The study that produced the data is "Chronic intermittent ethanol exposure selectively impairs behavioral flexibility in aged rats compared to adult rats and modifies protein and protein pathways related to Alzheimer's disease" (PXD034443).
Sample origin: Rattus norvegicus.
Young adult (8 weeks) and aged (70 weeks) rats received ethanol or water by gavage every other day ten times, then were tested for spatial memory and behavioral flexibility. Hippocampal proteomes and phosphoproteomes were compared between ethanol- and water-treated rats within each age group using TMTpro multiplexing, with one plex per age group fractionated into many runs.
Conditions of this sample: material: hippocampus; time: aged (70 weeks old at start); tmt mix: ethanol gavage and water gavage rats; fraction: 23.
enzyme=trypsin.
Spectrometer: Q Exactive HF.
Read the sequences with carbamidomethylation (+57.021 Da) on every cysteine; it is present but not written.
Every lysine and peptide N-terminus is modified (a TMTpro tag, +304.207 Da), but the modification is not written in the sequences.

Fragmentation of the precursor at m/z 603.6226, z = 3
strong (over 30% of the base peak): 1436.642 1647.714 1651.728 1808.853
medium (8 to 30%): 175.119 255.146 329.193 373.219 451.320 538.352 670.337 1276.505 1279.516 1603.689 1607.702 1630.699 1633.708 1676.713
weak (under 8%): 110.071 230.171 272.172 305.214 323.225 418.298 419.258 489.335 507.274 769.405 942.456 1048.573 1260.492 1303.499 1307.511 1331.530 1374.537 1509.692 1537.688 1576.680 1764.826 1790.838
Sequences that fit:
1) LAQASCSNYDTPR, carrying a sodium ion in place of a proton (+21.982 Da) at an undetermined site - 0.40
Peak annotations: 1808.85 is precursor; 1436.64 is b10; 373.22 is y3; 175.12 is y1; 255.15 is y2-NH3; 272.17 is y2; 1303.50 is y11-NH3; 305.21 is cleaved tag; 1537.69 is b11; 489.34 is b2; 418.30 is b1; 1509.69 is a11; 1374.54 is y12-NH3